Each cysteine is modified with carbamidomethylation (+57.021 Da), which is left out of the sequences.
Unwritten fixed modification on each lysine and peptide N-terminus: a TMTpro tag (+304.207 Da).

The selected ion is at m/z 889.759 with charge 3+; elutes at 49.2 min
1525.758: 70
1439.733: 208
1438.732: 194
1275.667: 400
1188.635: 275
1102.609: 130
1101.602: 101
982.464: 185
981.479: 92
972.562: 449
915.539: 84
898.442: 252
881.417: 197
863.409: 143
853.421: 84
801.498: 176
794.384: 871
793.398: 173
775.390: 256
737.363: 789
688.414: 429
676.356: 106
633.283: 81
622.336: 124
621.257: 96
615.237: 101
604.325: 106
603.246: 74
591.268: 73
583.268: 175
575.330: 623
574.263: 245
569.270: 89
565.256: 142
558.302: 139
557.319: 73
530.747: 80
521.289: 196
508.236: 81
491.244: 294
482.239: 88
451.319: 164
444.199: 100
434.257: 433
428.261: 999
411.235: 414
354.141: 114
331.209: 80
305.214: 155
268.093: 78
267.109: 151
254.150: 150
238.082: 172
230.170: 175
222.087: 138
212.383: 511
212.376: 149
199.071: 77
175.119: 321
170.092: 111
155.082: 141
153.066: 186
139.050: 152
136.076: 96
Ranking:
1. ESTDGSM[+15.9949]NSYSSEGNLIFPGVR	99%
Modifications: oxidation on M7; Chemical formula: C106[13C]7H176N28[15N]2O42S; Monoisotopic mass: 2666.2455 Da; Organism: Rattus norvegicus; Observed mass: 2666.255 Da; Residues whose order the peaks leave open: M7-N8, G20-V21
Peaks accounted for: y(1) (175.12); y(3) (331.21); y(4) (428.26); y(5) (575.33); y(6) (688.41); y(7) (801.50); y(8) (915.54); y(9) (972.56); y(10) (1101.60); y(11) (1188.64); y(12) (1275.67); y(13) (1438.73); y(14) (1525.76); b(1) (434.26); b(2) (521.29); b(3) (622.34); b(4) (737.36); b(5) (794.38); b(6) (881.42); y(4)-NH3 (411.24); y(5)-NH3 (558.30); b(3)-H2O (604.33); b(6)-H2O (863.41); a(6) (853.42); int(PG) (155.08); int(PGV) (254.15); immonium Y (136.08); intact tag (305.21); y(10) iso1 (1102.61); y(13) iso1 (1439.73)

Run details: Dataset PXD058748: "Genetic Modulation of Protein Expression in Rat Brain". The sample derives from Rattus norvegicus. Recorded for this sample: material: whole brain. The proteins underwent trypsin digestion. The measurements used Orbitrap Fusion as the mass spectrometer and HCD for fragmentation.